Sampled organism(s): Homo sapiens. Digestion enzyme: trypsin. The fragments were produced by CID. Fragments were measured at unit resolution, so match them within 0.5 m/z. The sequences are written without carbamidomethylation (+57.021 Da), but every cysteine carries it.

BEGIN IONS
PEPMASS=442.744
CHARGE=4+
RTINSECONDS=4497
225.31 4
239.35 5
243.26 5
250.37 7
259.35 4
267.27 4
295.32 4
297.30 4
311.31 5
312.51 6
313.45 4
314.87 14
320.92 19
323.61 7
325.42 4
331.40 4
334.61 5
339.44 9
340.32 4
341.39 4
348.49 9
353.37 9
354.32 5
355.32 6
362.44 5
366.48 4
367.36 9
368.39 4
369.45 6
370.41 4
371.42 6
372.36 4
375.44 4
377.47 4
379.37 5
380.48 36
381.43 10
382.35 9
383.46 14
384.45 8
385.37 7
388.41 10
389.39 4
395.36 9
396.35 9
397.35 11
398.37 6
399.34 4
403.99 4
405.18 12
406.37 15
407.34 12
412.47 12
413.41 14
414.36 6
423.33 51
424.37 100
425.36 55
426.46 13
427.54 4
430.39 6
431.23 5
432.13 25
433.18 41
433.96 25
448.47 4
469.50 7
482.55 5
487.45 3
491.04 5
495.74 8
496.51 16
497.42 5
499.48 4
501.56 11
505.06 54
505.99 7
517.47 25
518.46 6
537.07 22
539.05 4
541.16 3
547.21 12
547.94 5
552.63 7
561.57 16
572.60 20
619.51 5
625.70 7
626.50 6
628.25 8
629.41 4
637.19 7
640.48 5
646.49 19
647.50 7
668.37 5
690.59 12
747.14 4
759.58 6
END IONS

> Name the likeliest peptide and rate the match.
[-17.0265]-QKQQEAALELEELKK, 0.90

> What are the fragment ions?
y3 +LKK 388.41; y4 +E 517.47; y5 +E 646.49; y6 +L 759.58; y6^2 380.48; y8^2 +LE 501.56; y9^2 +A 537.07; y10^2 +A 572.60; b4 or b9-H2O^2 496.51; y4 M+1 518.46; y5 M+1 647.50

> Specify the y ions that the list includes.
y3, y4, y5, y6, y8, y9 and y10.